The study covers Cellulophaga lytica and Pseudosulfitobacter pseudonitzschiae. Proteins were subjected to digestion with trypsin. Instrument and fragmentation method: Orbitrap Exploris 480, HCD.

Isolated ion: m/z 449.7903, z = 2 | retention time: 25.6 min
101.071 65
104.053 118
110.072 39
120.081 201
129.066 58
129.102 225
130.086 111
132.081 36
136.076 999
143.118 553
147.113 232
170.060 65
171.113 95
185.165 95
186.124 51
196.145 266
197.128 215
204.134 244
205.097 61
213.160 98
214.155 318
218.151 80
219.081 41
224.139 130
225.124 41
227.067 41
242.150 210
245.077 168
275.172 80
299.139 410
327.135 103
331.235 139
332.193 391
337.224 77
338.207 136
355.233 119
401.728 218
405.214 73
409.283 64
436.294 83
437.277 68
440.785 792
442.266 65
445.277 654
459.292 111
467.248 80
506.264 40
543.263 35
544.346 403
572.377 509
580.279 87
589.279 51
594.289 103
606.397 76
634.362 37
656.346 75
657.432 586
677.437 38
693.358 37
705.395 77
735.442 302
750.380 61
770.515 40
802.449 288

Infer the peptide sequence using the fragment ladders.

Precursor: m/z 449.7903; charge: 2+; neutral mass: 897.566 Da.

The y ions, taken from the C-terminus, build up from water plus a proton (19.018):
y1 147.113: +128.095 = K
y2 204.134: +57.021 = G
y3 275.172: +71.038 = A
y4 332.193: +57.021 = G
y5 445.277: +113.084 = L/I
y6 544.346: +99.069 = V
y7 657.432: +113.086 = L/I
y8 770.515: +113.083 = L/I
Gap between the last y ion and the whole peptide (MH+): 128.06 = Q

Starting from a proton (1.007), the b series reads from the N-terminus:
b2 242.150: +241.143 = possibly L/I + Q
b3 355.233: +113.083 = L/I

Peptide matched to the spectrum: QILVLGAGK, computed mass 897.565 Da. Caveat: nothing in these steps tells L from I.

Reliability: 99%
Matched peaks: 147.113 y1, 204.134 y2, 275.172 y3, 332.193 y4, 445.277 y5, 544.346 y6, 657.432 y7, 770.515 y8, 242.150 b2, 355.233 b3, 129.102 y1-18, 130.086 y1-17, 186.124 y2-18, 224.139 b2-18, 225.124 b2-17, 337.224 b3-18, 338.207 b3-17, 436.294 b4-18, 437.277 b4-17, 606.397 b6-18, 677.437 b7-18, 735.442 b8-17, 101.071 a1, 214.155 a2, 440.785 p-18^2, 129.066 internal GA, 185.165 internal LV-28, 213.160 internal LV
Probable second peptide in the scan: GLEDMPAKDMLK, charge 3, m/z 449.89; its peaks: 171.113 b2, 506.264 y4, 634.362 y5, 705.395 y6, 802.449 y7